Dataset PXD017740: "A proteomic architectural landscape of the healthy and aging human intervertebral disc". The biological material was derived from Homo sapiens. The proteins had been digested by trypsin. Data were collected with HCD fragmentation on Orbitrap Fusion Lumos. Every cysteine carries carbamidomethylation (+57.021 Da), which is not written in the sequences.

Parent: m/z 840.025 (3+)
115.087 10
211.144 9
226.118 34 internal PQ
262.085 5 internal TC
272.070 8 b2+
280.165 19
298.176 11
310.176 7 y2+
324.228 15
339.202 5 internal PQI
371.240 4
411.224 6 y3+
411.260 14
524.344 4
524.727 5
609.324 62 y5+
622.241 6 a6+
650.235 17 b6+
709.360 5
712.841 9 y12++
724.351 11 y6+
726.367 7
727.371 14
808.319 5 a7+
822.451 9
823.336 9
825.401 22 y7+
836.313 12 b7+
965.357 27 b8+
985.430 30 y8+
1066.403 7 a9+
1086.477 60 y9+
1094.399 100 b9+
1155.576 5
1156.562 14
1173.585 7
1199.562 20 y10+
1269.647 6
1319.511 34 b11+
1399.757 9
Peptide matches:
* CQ(-17.03)PSGHWEEPQITCTDPTTYK: fair